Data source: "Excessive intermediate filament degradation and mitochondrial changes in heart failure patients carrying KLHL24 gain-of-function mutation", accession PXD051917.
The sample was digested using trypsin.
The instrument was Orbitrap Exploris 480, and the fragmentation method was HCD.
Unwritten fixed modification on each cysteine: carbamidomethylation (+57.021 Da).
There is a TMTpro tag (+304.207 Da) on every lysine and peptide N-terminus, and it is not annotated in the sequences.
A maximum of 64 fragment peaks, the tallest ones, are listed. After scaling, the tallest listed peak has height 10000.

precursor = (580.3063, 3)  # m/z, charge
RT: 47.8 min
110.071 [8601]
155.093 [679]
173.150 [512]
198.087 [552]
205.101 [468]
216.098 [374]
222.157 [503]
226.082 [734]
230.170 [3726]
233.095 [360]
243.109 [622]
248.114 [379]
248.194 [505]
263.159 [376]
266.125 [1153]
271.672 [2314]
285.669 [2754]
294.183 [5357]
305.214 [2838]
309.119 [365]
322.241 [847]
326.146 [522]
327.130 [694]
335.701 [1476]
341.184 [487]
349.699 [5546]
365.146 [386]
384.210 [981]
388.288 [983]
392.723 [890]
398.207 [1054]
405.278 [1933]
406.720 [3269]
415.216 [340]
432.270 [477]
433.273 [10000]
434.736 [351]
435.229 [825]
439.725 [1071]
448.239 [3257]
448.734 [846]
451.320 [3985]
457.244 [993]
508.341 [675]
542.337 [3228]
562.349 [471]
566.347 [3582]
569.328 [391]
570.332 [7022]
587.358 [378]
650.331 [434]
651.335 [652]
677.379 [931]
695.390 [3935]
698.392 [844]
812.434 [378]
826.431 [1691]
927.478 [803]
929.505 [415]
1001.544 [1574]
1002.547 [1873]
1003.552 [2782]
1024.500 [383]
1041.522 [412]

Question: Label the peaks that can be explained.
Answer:
451.320,y1 +K
566.347,y2 +D
695.390,y3 +E
826.431,y4 +M
927.478,y5 +T
1041.522,y6 +N
433.273,b1 +Q
570.332,b2 +H
285.669,b2 2+
698.392,b3 +Q
349.699,b3 2+
812.434,b4 +N
406.720,b4 2+
457.244,b5 2+ +T
677.379,y3-H2O
1024.500,y6-NH3
341.184,b3-NH3 2+
398.207,b4-NH3 2+
448.239,b5-H2O 2+
448.734,b5-NH3 2+
405.278,a1
542.337,a2
198.087,internal NT-H2O
205.101,internal TM-CO
216.098,internal NT
233.095,internal TM
243.109,internal QN
266.125,internal HQ
110.071,immonium H
305.214,tag ion

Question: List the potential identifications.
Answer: QHQNTMEDK
Chance of being right: 0.99
Alternative assignments: nothing close

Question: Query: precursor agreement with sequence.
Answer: Calculated m/z 580.3061 implies an error of +0.3 ppm.

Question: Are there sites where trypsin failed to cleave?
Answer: It has none.

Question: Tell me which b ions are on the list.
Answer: b1, b2, b3, b4 and b5.